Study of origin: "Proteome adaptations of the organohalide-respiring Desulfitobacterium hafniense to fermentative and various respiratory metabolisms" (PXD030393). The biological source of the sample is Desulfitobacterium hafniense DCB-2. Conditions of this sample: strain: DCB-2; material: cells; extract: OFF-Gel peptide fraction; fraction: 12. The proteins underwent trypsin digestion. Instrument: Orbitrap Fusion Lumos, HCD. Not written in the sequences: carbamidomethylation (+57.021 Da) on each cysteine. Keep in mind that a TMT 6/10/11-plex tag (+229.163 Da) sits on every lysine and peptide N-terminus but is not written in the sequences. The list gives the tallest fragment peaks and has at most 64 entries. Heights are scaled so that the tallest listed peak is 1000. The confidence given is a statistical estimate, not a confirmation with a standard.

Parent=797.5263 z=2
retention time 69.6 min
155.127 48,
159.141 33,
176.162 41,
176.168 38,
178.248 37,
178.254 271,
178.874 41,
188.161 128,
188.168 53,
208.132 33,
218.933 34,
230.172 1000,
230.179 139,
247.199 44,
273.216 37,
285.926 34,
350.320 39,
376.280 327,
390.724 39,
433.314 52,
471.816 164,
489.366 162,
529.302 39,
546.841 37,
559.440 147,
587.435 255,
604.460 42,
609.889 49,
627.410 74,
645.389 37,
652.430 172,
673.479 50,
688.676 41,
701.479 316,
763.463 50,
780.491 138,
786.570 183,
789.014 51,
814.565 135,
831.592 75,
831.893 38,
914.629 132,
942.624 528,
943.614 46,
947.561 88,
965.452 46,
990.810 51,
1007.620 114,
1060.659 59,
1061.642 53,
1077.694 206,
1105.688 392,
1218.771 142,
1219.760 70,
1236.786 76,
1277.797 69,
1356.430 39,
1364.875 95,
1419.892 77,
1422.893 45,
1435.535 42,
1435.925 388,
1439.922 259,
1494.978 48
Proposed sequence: KNLQYIK
Estimated probability: 0.99
PTMs: only the fixed ones | Molecular formula: C66[13C]12H131N14[15N]3O17 | Calculated mass: 1593.0222 Da | Error: +9.9 ppm | Bonds covered: 6 of 6 | Source protein: Acetyl-CoA carboxylase, biotin carboxyl carrier protein (Dhaf_3508, B8FQ65) | Location: 543-549 | Species: Desulfitobacterium hafniense | Observed mass: 1593.038 Da | Residues the ladder does not order: none
Peak assignments:
| m/z | ion |
|---|---|
| 230.172 | intact tag |
| 376.280 | y1 |
| 471.816 | b4^2+ |
| 489.366 | y2 |
| 559.440 | a1 |
| 587.435 | b1 |
| 609.889 | b6^2+ |
| 652.430 | y3 |
| 673.479 | a2 |
| 701.479 | b2 |
| 763.463 | y4-17 |
| 780.491 | y4 |
| 786.570 | a3 |
| 789.014 | parent-17^2+ |
| 814.565 | b3 |
| 914.629 | a4 |
| 942.624 | b4 |
| 1007.620 | y6 |
| 1077.694 | a5 |
| 1105.688 | b5 |
| 1218.771 | b6 |